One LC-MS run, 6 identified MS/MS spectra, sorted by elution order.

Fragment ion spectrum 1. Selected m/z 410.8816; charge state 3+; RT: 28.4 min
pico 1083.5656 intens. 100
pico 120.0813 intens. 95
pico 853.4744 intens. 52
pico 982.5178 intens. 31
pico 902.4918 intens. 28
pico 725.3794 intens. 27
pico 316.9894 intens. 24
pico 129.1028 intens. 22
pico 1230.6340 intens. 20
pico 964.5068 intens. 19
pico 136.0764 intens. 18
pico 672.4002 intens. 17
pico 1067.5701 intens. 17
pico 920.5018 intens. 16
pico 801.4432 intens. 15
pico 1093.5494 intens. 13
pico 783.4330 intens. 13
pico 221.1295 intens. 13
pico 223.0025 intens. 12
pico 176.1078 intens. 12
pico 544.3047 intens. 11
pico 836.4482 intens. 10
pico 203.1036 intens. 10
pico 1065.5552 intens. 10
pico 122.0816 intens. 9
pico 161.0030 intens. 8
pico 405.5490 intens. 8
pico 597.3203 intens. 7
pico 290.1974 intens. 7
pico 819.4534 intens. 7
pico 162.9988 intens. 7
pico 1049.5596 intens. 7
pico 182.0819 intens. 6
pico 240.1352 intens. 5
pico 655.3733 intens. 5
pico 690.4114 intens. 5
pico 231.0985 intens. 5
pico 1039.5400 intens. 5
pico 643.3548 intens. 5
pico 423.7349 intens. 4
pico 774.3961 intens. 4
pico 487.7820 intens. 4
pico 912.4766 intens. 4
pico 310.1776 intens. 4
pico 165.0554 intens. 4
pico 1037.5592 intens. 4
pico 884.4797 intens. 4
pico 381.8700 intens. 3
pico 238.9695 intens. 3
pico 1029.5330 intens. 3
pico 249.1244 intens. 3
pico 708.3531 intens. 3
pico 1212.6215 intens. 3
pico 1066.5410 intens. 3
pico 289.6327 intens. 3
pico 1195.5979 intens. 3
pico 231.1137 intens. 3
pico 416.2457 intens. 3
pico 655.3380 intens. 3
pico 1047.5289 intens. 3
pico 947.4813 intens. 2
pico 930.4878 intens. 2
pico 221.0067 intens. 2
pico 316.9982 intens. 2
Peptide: FTEKQRMKY [0.99]
Matched peaks:
| m/z | ion |
|---|---|
| 182.08 | y1 |
| 310.18 | y2 |
| 597.32 | y4 |
| 725.38 | y5 |
| 853.47 | y6 |
| 982.52 | y7 |
| 1083.57 | y8 |
| 249.12 | b2 |
| 1049.56 | b8 |
| 708.35 | y5-NH3 |
| 836.45 | y6-NH3 |
| 964.51 | y7-H2O |
| 1065.56 | y8-H2O |
| 1066.54 | y8-NH3 |
| 231.11 | b2-H2O |
| 221.13 | a2 |
| 1230.63 | precursor |
| 203.10 | TE-CO internal |
| 231.10 | TE internal |
| 416.25 | RMK internal |
| 544.30 | KQRM internal |
| 120.08 | imm. F |
| 136.08 | imm. Y |

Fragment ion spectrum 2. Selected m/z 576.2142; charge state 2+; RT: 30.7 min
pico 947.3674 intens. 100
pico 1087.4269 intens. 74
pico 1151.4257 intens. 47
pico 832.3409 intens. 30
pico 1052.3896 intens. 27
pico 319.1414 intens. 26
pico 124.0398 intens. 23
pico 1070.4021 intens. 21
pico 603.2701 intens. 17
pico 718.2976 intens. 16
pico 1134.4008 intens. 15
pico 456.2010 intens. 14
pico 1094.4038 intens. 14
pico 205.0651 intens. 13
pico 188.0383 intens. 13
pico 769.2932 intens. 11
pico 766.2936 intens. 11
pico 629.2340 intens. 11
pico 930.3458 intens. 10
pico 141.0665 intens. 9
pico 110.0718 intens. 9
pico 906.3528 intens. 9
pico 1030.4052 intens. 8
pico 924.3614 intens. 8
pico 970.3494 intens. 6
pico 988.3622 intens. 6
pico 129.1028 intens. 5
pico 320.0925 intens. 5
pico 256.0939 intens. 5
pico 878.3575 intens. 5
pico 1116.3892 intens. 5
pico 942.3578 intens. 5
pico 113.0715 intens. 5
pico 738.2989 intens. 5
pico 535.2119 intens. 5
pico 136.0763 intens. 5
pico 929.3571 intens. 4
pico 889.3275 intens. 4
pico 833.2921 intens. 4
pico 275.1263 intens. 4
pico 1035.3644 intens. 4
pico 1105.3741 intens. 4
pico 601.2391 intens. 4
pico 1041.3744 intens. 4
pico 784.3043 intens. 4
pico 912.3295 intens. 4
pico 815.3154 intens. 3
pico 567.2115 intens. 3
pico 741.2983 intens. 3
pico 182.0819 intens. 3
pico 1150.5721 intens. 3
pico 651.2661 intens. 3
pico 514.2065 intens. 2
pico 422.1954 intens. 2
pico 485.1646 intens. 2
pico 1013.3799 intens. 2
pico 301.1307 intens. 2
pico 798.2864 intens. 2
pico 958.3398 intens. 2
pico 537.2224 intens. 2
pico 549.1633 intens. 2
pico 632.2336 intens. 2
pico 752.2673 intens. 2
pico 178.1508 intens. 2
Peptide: GM(+15.99)DNDFHHY [0.99]
Matched peaks:
| m/z | ion |
|---|---|
| 182.08 | y1 |
| 319.14 | y2 |
| 456.20 | y3 |
| 603.27 | y4 |
| 718.30 | y5 |
| 832.34 | y6 |
| 947.37 | y7 |
| 1094.40 | y8 |
| 205.07 | b2 |
| 320.09 | b3 |
| 549.16 | b5 |
| 833.29 | b7 |
| 970.35 | b8 |
| 301.13 | y2-H2O |
| 815.32 | y6-NH3 |
| 929.36 | y7-H2O |
| 930.35 | y7-NH3 |
| 1030.41 | y8-CH4SO |
| 141.07 | b2-CH4SO |
| 256.09 | b3-CH4SO |
| 485.16 | b5-CH4SO |
| 632.23 | b6-CH4SO |
| 769.29 | b7-CH4SO |
| 906.35 | b8-CH4SO |
| 942.36 | a8 |
| 567.21 | precursor-H2O^2 |
| 1151.43 | precursor |
| 275.13 | HH internal |
| 422.20 | FHH internal |
| 514.21 | NDFH internal |
| 537.22 | DFHH internal |
| 110.07 | imm. H |
| 136.08 | imm. Y |

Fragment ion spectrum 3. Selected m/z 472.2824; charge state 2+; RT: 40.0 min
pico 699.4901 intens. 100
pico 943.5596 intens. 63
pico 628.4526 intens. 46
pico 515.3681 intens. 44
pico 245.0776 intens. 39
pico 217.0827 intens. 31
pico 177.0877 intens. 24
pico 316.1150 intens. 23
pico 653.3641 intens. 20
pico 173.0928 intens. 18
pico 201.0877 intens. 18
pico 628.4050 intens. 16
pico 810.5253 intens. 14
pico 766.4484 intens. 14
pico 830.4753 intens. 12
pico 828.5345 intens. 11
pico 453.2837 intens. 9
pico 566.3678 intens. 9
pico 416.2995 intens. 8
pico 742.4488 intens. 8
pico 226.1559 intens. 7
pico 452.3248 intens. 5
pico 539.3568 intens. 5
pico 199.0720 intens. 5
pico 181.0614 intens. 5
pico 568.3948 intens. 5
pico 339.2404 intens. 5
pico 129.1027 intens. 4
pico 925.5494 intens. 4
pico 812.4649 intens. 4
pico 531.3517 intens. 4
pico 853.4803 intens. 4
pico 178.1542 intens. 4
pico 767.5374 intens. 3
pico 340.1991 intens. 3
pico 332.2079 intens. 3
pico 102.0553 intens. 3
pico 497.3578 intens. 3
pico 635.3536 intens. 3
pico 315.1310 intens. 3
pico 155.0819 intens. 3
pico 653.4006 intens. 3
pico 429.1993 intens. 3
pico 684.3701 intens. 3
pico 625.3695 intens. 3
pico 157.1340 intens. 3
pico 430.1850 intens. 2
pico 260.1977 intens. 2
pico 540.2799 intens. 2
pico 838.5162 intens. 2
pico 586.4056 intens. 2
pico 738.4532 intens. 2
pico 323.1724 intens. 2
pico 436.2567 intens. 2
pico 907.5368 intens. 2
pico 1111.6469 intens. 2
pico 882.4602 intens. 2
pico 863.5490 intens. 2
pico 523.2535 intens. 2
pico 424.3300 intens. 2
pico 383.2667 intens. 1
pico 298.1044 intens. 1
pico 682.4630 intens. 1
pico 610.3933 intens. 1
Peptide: DEAIVRKL [0.99]
Matched peaks:
| m/z | ion |
|---|---|
| 260.20 | y2 |
| 416.30 | y3 |
| 515.37 | y4 |
| 628.45 | y5 |
| 699.49 | y6 |
| 828.53 | y7 |
| 245.08 | b2 |
| 316.12 | b3 |
| 429.20 | b4 |
| 684.37 | b6 |
| 812.46 | b7 |
| 497.36 | y4-H2O |
| 682.46 | y6-NH3 |
| 810.53 | y7-H2O |
| 298.10 | b3-H2O |
| 217.08 | a2 |
| 943.56 | precursor |
| 102.06 | imm. E |
Probable co-eluting peptide: AENPKLISA [z=2] - y2 177.09, b2 201.09, b3 315.13, y5 531.35, b5 540.28, y6 628.41, b6 653.36, y7 742.45, b7 766.45, b8 853.48

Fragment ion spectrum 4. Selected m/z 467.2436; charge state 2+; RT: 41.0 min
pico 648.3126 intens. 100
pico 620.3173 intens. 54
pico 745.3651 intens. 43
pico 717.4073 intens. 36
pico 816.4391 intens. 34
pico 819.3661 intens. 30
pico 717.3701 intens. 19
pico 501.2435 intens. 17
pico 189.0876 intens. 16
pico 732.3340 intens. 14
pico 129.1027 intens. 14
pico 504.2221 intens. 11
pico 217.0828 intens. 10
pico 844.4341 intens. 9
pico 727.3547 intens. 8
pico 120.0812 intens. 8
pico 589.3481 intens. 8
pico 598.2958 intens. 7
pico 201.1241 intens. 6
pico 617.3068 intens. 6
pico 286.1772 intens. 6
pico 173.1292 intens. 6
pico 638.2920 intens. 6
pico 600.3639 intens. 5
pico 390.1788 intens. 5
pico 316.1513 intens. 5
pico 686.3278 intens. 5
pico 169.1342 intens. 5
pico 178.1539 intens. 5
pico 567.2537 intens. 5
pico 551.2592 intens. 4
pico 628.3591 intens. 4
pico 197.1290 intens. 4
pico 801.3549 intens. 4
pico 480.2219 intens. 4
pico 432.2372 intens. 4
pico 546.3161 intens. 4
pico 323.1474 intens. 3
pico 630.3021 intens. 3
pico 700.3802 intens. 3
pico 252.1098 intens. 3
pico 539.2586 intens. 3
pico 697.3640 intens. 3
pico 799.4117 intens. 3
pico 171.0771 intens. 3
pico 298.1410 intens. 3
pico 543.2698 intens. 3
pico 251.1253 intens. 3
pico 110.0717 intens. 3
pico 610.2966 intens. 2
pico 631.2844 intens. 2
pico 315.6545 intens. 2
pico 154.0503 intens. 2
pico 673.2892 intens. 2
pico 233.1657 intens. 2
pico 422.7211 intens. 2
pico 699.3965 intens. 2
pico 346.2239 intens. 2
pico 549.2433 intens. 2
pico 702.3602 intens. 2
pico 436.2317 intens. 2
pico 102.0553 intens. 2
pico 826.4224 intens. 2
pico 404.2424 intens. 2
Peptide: SEQRFPVA [0.99]
Matched peaks:
| m/z | ion |
|---|---|
| 286.18 | y3 |
| 589.35 | y5 |
| 717.41 | y6 |
| 217.08 | b2 |
| 501.24 | b4 |
| 251.13 | b4^2 |
| 648.31 | b5 |
| 745.37 | b6 |
| 844.43 | b7 |
| 422.72 | b7^2 |
| 700.38 | y6-NH3 |
| 630.30 | b5-H2O |
| 631.28 | b5-NH3 |
| 315.65 | b5-H2O^2 |
| 727.35 | b6-H2O |
| 826.42 | b7-H2O |
| 189.09 | a2 |
| 620.32 | a5 |
| 717.37 | a6 |
| 816.44 | a7 |
| 169.13 | PV-CO internal |
| 197.13 | PV internal |
| 432.24 | QRF internal |
| 102.06 | imm. E |
| 120.08 | imm. F |

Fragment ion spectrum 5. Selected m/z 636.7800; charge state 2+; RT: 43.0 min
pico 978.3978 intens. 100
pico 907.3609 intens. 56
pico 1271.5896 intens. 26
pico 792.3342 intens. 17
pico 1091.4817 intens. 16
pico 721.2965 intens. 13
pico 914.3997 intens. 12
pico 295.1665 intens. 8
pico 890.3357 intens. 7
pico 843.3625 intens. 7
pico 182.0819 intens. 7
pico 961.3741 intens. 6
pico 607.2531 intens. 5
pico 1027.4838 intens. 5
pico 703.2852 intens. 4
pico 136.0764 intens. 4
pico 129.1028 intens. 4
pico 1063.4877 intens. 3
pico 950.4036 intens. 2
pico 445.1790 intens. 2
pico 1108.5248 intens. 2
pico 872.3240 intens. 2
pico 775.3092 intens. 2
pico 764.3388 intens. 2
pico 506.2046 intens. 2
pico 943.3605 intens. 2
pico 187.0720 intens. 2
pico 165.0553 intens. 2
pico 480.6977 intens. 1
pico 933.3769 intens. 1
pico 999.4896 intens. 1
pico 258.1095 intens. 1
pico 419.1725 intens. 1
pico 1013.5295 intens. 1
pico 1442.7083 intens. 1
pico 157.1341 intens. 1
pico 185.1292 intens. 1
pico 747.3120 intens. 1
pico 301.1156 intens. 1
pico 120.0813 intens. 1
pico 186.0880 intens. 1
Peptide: RM(+15.99)DSTNADALY [0.99]
Matched peaks:
| m/z | ion |
|---|---|
| 182.08 | y1 |
| 295.17 | y2 |
| 419.17 | b3 |
| 506.20 | b4 |
| 607.25 | b5 |
| 721.30 | b6 |
| 792.33 | b7 |
| 907.36 | b8 |
| 978.40 | b9 |
| 1091.48 | b10 |
| 703.29 | b6-H2O |
| 775.31 | b7-NH3 |
| 843.36 | b8-CH4SO |
| 890.34 | b8-NH3 |
| 445.18 | b8-H2O^2 |
| 914.40 | b9-CH4SO |
| 961.37 | b9-NH3 |
| 480.70 | b9-H2O^2 |
| 1027.48 | b10-CH4SO |
| 764.34 | a7 |
| 950.40 | a9 |
| 1063.49 | a10 |
| 157.13 | AL-CO internal |
| 185.13 | AL internal |
| 186.09 | NA internal |
| 187.07 | AD internal |
| 258.11 | ADA internal |
| 301.12 | NAD internal |
| 136.08 | imm. Y |

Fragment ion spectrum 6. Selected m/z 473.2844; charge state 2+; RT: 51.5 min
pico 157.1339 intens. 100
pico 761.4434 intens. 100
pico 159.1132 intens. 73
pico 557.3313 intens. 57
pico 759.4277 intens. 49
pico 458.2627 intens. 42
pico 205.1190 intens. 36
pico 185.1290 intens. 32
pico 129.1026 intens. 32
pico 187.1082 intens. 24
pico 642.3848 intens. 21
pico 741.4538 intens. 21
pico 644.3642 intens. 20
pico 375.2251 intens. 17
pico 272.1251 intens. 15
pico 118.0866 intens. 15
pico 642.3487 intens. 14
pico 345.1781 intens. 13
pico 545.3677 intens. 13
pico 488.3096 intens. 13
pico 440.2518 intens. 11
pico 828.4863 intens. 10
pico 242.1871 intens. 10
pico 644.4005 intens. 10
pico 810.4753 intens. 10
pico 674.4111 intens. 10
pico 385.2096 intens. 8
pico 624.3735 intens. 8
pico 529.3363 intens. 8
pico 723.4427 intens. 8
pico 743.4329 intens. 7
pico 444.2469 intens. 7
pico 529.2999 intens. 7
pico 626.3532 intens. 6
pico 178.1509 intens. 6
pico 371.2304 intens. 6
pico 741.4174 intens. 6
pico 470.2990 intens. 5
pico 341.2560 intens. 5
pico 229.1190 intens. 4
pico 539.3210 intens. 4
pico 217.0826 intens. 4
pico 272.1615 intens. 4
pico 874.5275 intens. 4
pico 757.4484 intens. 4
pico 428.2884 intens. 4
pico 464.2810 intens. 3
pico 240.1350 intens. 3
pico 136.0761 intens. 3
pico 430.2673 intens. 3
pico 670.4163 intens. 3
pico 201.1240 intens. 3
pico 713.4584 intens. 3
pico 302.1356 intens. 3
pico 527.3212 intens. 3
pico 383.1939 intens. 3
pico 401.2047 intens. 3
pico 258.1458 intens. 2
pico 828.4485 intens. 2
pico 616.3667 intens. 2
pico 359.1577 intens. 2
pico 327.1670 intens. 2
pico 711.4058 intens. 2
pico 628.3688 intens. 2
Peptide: ALSEKIVSV [0.99]
Matched peaks:
| m/z | ion |
|---|---|
| 118.09 | y1 |
| 205.12 | y2 |
| 545.37 | y5 |
| 674.41 | y6 |
| 761.44 | y7 |
| 874.53 | y8 |
| 185.13 | b2 |
| 272.16 | b3 |
| 401.20 | b4 |
| 529.30 | b5 |
| 642.38 | b6 |
| 741.45 | b7 |
| 371.23 | b7^2 |
| 828.49 | b8 |
| 187.11 | y2-H2O |
| 743.43 | y7-H2O |
| 383.19 | b4-H2O |
| 624.37 | b6-H2O |
| 723.44 | b7-H2O |
| 810.48 | b8-H2O |
| 157.13 | a2 |
| 713.46 | a7 |
| 464.28 | precursor-H2O^2 |
| 201.12 | LS internal |
| 217.08 | SE internal |
| 240.14 | EK-H2O internal |
| 242.19 | KI internal |
| 258.15 | EK internal |
| 327.17 | SEK-H2O internal |
| 341.26 | KIV internal |
| 345.18 | SEK internal |
| 428.29 | KIVS internal |
| 458.26 | LSEK internal |
| 470.30 | EKIV internal |

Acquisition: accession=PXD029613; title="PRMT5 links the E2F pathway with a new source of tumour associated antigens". The biological source of the sample is Homo sapiens. Immunopeptidomics of HLA class I peptides from HCT116 colon cancer cells treated with the PRMT5 inhibitor T1-44 or DMSO vehicle. The aim is to find retained-intron-derived peptides presented on MHC class I after PRMT5 inhibition. HLA class I complexes immunoprecipitated with W6/32 antibody, eluted with acetic acid, peptides separated on ProSwift RP-1S into two pooled fractions (even/odd), label-free, Orbitrap Fusion Lumos. Recorded for this sample: strain: HCT116; material: colon cancer cells. No protease digestion was performed before the peptides were measured. For these measurements the instrument was Orbitrap Fusion Lumos.